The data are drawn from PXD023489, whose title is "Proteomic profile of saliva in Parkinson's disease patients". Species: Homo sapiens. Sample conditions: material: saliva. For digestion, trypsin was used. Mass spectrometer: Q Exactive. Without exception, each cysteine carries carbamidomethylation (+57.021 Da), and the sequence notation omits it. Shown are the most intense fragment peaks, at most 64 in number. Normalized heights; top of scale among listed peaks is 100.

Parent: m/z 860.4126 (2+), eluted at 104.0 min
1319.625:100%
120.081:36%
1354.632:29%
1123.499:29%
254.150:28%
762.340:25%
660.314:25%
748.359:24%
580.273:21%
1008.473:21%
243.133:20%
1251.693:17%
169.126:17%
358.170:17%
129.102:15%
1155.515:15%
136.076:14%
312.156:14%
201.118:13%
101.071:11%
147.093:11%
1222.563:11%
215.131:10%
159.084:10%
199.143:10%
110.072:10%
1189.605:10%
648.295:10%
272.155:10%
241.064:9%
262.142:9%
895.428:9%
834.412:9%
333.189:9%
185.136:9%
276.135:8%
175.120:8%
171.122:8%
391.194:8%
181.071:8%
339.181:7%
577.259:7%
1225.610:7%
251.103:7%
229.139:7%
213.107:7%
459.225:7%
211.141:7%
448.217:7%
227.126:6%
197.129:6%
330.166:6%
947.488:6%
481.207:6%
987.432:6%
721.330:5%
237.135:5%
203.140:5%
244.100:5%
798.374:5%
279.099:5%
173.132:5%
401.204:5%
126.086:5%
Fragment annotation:
120.081,Imm-F
175.120,y1
254.150,b3-H2O
312.156,int(PVD)
330.166,int(SLE)
391.194,y3
401.204,b4
459.225,int(PVDF)
577.259,y5
648.295,y6
660.314,y12²⁺
762.340,y7
1008.473,y9
1123.499,y10
1222.563,y11
1319.625,y12
Top candidate: ASLEPVDFVNAADESR (high)
PTMs: none
Elemental formula: C73H114N20O28
Precursor error: -0.3 ppm
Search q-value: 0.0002
Source protein: Serpin B13 (SERPINB13, Q9UIV8)
Protein positions: 130-145
Peptide ends: one end was not made by the enzyme
Stretches of unproven order: A1-E4, F8-V9, A12-D13, E14-S15